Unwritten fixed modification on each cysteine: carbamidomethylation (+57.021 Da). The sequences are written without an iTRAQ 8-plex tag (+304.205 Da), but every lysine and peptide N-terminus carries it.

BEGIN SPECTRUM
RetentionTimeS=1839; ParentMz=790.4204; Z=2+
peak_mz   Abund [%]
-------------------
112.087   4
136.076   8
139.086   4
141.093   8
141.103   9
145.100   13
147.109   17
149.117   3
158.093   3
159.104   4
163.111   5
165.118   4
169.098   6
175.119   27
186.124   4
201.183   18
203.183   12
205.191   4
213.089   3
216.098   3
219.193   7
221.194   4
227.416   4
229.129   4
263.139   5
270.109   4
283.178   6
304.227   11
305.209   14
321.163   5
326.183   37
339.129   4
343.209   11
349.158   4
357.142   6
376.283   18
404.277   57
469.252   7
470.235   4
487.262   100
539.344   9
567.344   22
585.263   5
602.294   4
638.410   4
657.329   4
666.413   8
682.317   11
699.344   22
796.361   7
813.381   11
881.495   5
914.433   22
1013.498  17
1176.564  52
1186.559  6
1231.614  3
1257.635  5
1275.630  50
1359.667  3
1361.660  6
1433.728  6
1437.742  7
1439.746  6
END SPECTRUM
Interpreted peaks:
- 175.119: y1
- 343.209: y3
- 487.262: y5
- 602.294: y6
- 699.344: y7
- 813.381: y8
- 914.433: y9
- 1013.498: y10
- 1176.564: y11
- 404.277: b1
- 567.344: b2
- 666.413: b3
- 881.495: b5
- 158.093: y1-NH3
- 229.129: y2-NH3
- 326.183: y3-NH3
- 469.252: y5-H2O
- 470.235: y5-NH3
- 585.263: y6-NH3
- 682.317: y7-NH3
- 796.361: y8-NH3
- 376.283: a1
- 539.344: a2
- 141.103: int PA-CO
- 169.098: int PA
- 213.089: int PD
- 216.098: int TN
- 263.139: int YV
- 270.109: int PDG
- 357.142: int PDGS
- 112.087: Imm-R-NH3
- 136.076: Imm-Y
Top hit: VYVTNPDGSPAR
Chance of being right: 99%
Close rivals: none in contention
Modifications: only the fixed ones
Share of listed intensity explained: 67%
Bond coverage: 9 of 11
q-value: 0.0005
Cleavage: one end was not made by the enzyme

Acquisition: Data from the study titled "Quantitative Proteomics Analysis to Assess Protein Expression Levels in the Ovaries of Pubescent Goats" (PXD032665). Source species: Capra hircus. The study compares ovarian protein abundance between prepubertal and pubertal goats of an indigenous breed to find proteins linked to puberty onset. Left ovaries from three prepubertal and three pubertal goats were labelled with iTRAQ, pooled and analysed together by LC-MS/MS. Sample details: strain: Anhui white goat; material: ovary; itraq mix: prepubertal and pubertal ovaries. The digest was prepared with trypsin. The mass spectrometer used for acquisition was Q Exactive HF.